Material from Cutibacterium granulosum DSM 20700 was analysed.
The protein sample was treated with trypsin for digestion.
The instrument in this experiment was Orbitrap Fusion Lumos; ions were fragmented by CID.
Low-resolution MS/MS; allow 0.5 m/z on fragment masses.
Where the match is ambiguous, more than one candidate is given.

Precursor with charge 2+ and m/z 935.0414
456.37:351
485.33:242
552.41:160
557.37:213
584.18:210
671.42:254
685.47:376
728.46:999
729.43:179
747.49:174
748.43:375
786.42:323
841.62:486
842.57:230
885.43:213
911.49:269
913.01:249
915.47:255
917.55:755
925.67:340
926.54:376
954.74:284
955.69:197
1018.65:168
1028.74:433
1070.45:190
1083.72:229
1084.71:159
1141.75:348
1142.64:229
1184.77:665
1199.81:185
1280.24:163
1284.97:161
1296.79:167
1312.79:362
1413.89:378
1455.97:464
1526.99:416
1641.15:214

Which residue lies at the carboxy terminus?
It is lysine (K).

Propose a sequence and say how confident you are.
TKIAGDVTELIGNTPLVK
Confidence: 99%
Other contenders: none

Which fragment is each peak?
| m/z | ion |
|---|---|
| 456.37 | y4 |
| 557.37 | y5 |
| 584.18 | y11-H2O(2+) |
| 671.42 | y6 |
| 685.47 | b7 |
| 728.46 | y7 |
| 729.43 | y7 M+1 |
| 786.42 | b8 |
| 841.62 | y8 |
| 842.57 | y8 M+1 |
| 915.47 | b9 |
| 925.67 | parent-H2O(2+) |
| 954.74 | y9 |
| 955.69 | y9 M+1 |
| 1028.74 | b10 |
| 1083.72 | y10 |
| 1084.71 | y10 M+1 |
| 1141.75 | b11 |
| 1142.64 | b11 M+1 |
| 1184.77 | y11 |
| 1312.79 | b13 |
| 1413.89 | b14 |
| 1455.97 | y14 |
| 1526.99 | y15 |